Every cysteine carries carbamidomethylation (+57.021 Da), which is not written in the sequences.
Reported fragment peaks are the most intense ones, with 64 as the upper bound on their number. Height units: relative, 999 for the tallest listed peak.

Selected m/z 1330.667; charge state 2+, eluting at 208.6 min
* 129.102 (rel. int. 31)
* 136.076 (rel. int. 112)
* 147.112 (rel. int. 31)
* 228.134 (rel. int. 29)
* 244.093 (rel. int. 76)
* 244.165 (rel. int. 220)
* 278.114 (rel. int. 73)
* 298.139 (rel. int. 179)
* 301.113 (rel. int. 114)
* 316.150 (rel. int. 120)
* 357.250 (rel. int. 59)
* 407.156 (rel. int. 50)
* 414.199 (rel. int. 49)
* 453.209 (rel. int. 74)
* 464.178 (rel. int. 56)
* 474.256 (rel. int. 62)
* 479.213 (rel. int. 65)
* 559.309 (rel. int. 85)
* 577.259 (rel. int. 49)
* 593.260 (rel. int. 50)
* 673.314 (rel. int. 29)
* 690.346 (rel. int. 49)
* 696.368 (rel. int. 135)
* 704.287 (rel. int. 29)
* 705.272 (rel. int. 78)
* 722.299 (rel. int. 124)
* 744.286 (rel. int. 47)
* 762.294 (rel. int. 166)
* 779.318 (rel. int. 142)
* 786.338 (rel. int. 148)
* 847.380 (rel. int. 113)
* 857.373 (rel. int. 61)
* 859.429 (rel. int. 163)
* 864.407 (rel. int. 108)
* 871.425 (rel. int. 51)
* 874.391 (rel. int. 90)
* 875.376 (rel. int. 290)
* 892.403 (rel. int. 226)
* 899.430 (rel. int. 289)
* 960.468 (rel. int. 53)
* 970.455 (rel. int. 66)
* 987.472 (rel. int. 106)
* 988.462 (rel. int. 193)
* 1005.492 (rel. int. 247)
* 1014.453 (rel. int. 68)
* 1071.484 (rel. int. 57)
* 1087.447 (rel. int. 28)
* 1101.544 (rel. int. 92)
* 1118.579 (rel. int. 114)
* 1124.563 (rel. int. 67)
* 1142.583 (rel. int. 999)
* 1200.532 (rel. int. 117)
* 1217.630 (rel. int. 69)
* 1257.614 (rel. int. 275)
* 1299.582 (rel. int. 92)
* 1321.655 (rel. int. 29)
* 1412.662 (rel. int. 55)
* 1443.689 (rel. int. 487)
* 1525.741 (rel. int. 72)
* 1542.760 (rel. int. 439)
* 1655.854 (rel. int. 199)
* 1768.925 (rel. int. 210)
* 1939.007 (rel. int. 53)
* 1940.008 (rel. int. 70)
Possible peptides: {"DSLYNEGILIVWDPSVYHSDIPK": 0.99}
Calculated mass: 2659.3170 Da; Explained intensity: 81%; Bonds covered: 17 of 22; Source protein: Beta-galactoside alpha-2,6-sialyltransferase 1 (ST6GAL1, P15907); Species: Homo sapiens; Neutral mass: 2659.319 Da; Residues the ladder does not order: D1-L3, P14-V16, S19-D20
Annotated peaks: y1-H2O = 129.10, immonium Y = 136.08, y1 = 147.11, internal NE = 244.09, y2 = 244.17, internal YN = 278.11, b3-H2O = 298.14, internal NEG = 301.11, b3 = 316.15, y3 = 357.25, internal YNE = 407.16, internal NEGI = 414.20, internal HSDI = 453.21, internal YNEG = 464.18, b4 = 479.21, y5 = 559.31, b5 = 593.26, y6 = 696.37, b6-H2O = 704.29, b6-NH3 = 705.27, b6 = 722.30, b7-NH3 = 762.29, b7 = 779.32, y7 = 859.43, a8 = 864.41, b8-H2O = 874.39, b8-NH3 = 875.38, b8 = 892.40, b9-H2O = 987.47, b9-NH3 = 988.46, b9 = 1005.49, b10-NH3 = 1101.54, b10 = 1118.58, y10-H2O = 1124.56, y10 = 1142.58, b11 = 1217.63, y11 = 1257.61, p-H2O²⁺ = 1321.66, y12 = 1443.69, y13-NH3 = 1525.74, y13 = 1542.76, y14 = 1655.85, y15 = 1768.93

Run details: Species of origin: Homo sapiens. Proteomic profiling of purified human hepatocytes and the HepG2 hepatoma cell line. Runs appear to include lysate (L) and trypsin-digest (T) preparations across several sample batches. Recorded for this sample: method: Q Exactive, LC-MS/MS. For digestion, trypsin was used. The fragments were produced by HCD.